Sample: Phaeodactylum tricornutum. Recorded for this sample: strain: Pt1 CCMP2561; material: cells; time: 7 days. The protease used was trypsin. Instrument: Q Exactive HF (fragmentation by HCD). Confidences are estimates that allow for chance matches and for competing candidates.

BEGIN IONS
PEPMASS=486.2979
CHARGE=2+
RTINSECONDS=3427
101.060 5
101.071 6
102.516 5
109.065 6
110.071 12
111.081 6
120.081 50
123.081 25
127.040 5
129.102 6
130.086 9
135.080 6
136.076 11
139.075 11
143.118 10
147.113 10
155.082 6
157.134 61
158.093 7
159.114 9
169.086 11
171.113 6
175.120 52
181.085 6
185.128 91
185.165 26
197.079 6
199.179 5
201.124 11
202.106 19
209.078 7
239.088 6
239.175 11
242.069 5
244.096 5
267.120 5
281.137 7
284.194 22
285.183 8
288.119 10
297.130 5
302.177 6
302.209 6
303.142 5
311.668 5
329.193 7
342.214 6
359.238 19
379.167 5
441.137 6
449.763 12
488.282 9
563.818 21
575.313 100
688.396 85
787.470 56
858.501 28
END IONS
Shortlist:
1) LAVLSEALR	0.99
Chemical formula: C43H78N12O13 | Monoisotopic mass: 970.5811 Da | Precursor mass error: +0.1 ppm | Protein match: Uncharacterized protein (PHATRDRAFT_49832, B7GC02) | Species: Phaeodactylum tricornutum | Precursor neutral mass: 970.581 Da | Order not fixed by the main ion series: A7-L8
Fragment assignments:
- y5, 575.313
- b2, 185.128
- y6, 688.396
- a2, 157.134
- y7, 787.470
- y1, 175.120
- y8, 858.501
- b3, 284.194
- y3, 359.238
- int(LS), 201.124
- int(SEA), 288.119
- int(AV-CO), 143.118
- y4, 488.282
- y1-NH3, 158.093
- int(AV), 171.113
- y3-NH3, 342.214